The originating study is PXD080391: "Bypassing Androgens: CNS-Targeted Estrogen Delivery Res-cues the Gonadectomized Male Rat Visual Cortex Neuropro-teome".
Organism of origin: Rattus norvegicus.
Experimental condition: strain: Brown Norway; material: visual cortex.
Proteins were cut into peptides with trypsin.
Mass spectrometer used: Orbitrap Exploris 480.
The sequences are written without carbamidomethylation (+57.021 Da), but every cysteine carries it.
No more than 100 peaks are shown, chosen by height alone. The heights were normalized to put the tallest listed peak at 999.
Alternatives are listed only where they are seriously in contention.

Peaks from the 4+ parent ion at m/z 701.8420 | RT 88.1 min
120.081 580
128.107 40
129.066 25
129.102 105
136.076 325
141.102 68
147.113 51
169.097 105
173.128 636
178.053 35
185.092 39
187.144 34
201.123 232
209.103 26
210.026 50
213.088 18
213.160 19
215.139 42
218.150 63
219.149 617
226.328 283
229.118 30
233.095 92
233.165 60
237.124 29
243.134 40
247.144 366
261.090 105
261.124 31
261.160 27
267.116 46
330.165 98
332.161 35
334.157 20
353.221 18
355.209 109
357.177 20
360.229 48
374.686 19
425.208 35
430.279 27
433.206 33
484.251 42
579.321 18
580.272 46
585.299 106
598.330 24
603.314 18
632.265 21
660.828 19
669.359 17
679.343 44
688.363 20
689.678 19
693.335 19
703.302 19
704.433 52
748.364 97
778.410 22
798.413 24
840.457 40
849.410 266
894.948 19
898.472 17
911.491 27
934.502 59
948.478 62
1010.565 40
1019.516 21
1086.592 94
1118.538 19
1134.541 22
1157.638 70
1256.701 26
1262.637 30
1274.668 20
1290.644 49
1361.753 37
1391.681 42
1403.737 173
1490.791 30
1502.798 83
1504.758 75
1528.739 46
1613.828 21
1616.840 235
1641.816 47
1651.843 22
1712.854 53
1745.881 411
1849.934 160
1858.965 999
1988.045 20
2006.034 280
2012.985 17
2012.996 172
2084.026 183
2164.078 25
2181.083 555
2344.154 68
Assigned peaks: Imm-F (120.08); Imm-Y (136.08); a2 (173.13); b2 (201.12); b3 (330.17); int. YPA (332.16); y4 (430.28); int. PAYT (433.21); y6 (688.36); y11 (1361.75); y12 (1490.79); y15 (1849.93); y16 (2013.00); y17 (2084.03); y18-NH3 (2164.08); y18 (2181.08); y19 (2344.15)
Top hit: TVEMYPAYTEEELKRFEEELAAR
Match confidence: very strong, 99%
Monoisotopic mass: 2803.3375 Da
Precursor error: +0.5 ppm
Bonds covered: 11 of 22
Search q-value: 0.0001
Protein: Nucleobindin-1 (Nucb1, Q63083)
Observed mass: 2803.339 Da
Order not shown by the fragments: T1-V2, T9-E11, L13-E17, L20-R23
Likely interfering peptide: VFLENVIRDAVTYTEHAK, 3+, precursor 702.37. Ions: y1 (147.11); y2 (218.15); b2 (247.14); y3 (355.21); b3 (360.23); y4 (484.25); y5 (585.30); b5 (603.31); y6 (748.36); y7 (849.41); y8 (948.48); y9 (1019.52); b9 (1086.59); y10 (1134.54); b10 (1157.64); b11 (1256.70); y11 (1290.64); y12 (1403.74); y13 (1502.80); y14 (1616.84); y15 (1745.88); y16 (1858.97); y17 (2006.03)